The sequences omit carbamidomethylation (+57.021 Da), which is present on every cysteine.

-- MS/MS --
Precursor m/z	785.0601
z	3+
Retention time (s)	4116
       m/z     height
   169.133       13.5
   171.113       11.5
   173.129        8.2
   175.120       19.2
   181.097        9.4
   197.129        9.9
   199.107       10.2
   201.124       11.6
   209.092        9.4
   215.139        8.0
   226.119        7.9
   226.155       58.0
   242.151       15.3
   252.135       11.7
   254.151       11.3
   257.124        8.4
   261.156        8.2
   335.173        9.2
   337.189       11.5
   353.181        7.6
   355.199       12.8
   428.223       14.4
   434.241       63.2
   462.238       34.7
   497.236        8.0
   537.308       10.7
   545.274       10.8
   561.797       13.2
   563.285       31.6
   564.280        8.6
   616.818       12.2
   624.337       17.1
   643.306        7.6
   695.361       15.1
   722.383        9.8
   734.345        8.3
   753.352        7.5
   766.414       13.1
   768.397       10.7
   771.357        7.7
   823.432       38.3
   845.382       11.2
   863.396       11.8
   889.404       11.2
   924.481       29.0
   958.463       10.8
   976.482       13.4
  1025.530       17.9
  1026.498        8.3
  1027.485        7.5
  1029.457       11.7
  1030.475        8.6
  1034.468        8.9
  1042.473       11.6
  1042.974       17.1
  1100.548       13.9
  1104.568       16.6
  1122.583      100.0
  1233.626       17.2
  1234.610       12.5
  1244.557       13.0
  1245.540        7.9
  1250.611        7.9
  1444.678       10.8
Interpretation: QPGPVTN[Ammonia-loss]GQLQQPTTGAASGGYIK
How sure: long shot
Next best: QPGPVTNGQ[Ammonia-loss]LQQPTTGAASGGYIK - long shot; Q[Ammonia-loss]PGPVTNGQLQQPTTGAASGGYIK - long shot
Neutral mass: 2352.158 Da
Fragment ions, assuming the first: y12 = 1122.583; y9 = 823.432; b5-NH3 = 462.238; b6-NH3 = 563.285; y10 = 924.481; y11 = 1025.530; y13-NH3 = 1233.626; y6 = 624.337; y12-H2O = 1104.568; int QL = 242.151; int PV-CO = 169.133; y12^2 = 561.797; y8 = 766.414; int GPVT = 355.199; y13-H2O^2 = 616.818; int PGP = 252.135; int VT = 201.124; int PT-CO = 171.113; int GPV = 254.151; b9-NH3 = 845.382; b10-NH3 = 958.463; y5 = 537.308; int PT = 199.107; int PV = 197.129; int PT-H2O = 181.097; b2-NH3 = 209.092; int QQ = 257.124; b8 = 734.345; int VT-CO = 173.129; b2 = 226.119

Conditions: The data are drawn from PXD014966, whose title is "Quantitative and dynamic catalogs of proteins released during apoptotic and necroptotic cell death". The material is from Homo sapiens. Conditions of this sample: time: 7 h; method: label-free. Proteolysis was carried out with trypsin. Fragmentation mode: HCD.